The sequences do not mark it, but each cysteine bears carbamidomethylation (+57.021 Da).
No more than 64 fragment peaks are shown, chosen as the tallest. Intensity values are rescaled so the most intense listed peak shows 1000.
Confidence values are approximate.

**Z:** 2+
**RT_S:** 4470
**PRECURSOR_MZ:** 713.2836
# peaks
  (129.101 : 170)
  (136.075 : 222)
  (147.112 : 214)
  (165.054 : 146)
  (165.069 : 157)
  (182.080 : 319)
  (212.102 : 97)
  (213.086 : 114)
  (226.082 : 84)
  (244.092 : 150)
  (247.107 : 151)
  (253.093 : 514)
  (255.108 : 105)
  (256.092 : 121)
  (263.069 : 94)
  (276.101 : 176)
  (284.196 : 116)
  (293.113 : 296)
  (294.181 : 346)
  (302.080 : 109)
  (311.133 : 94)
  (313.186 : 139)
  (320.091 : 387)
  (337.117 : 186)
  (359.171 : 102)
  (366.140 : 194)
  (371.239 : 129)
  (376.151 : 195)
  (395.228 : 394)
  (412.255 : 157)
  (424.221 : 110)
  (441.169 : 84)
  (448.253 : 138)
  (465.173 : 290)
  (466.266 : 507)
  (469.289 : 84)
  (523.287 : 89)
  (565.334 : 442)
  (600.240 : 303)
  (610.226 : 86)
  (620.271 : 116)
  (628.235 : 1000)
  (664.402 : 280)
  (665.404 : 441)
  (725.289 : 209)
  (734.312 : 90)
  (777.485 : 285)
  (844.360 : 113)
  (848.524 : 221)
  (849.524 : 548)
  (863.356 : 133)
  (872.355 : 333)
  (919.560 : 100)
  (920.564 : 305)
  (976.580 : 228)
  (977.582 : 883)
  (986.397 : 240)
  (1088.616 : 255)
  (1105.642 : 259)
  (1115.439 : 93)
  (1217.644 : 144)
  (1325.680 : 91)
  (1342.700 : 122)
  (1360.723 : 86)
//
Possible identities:
#1 DHPDYPFNEEY - 99%
Formula: C65H80N14O23
Calculated mass: 1424.5521 Da
Mass error: +0.4 ppm
Intensity explained: 31%
Backbone bonds with an ion: 8 of 10
Stretches of unproven order: D1-H2, P3-D4
Assignments:
ion	m/z
y_1 +Y	182.08
b_2 +DH	253.09
b_4 +PD	465.17
b_5 +Y	628.24
b_6 +P	725.29
b_7 +F	872.36
b_8 +N	986.40
b_9 +E	1115.44
y_2-H2O	293.11
b_5-H2O	610.23
a_5	600.24
a_7	844.36
PFN internal	359.17
PDY internal	376.15
PDYPF internal	620.27
PDYPFN internal	734.31
immonium Y	136.08

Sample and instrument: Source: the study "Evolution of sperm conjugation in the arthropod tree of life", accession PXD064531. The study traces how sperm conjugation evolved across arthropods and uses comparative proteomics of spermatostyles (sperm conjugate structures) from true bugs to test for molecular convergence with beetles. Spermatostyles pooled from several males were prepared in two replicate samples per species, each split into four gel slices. Conditions of this sample: organism: Cuerna striata; material: spermatostyles (pooled from several males); extract: SDS-PAGE gel slice, in-gel tryptic digest; fraction: gel slice 4. Proteolysis was carried out with trypsin. Acquisition was done on Orbitrap Fusion Lumos.